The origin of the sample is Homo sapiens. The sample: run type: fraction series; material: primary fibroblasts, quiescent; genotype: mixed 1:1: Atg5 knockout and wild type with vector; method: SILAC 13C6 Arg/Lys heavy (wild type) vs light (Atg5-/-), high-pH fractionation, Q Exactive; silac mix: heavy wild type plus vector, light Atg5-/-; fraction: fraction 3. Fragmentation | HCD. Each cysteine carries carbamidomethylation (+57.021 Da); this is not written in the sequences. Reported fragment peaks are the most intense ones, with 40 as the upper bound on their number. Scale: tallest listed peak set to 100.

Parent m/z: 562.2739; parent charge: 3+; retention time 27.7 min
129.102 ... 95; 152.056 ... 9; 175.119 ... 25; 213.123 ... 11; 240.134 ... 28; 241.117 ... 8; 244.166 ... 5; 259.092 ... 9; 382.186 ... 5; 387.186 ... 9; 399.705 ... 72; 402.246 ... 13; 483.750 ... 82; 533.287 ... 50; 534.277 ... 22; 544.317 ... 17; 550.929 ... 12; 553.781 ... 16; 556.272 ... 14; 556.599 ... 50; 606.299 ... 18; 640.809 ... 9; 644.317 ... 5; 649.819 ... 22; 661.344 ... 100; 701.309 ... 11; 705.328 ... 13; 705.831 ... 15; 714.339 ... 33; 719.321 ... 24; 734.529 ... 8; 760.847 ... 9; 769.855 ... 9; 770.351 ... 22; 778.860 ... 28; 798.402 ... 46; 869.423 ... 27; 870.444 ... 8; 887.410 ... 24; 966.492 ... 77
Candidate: KEESSGTPAHQMNLR - very strong
Calculated monoisotopic mass: 1683.7999 Da | Precursor mass error: +0.0 ppm | Share of listed intensity explained: 81% | Cleavages seen: 11 of 14 | Protein match: Fermitin family homolog 2 (FERMT2, Q96AC1) | Species: Homo sapiens | Measured neutral mass: 1683.800 Da | Residues whose order the peaks leave open: S5-G6, P8-A9, N13-L14
Explained peaks: 175.12: y1, 402.25: y3, 533.29: y4, 661.34: y5, 798.40: y6, 399.71: y6²⁺, 966.49: y8, 483.75: y8²⁺, 534.28: y9²⁺, 606.30: y11²⁺, 649.82: y12²⁺, 714.34: y13²⁺, 778.86: y14²⁺, 387.19: b3, 719.32: b7, 887.41: b9, 644.32: y5-NH3, 553.78: y10-H2O²⁺, 640.81: y12-H2O²⁺, 705.33: y13-H2O²⁺, 705.83: y13-NH3²⁺, 769.86: y14-H2O²⁺, 770.35: y14-NH3²⁺, 240.13: b2-H2O, 241.12: b2-NH3, 701.31: b7-H2O, 556.27: prec-H2O³⁺, 556.60: prec-NH3³⁺, 259.09: internal EE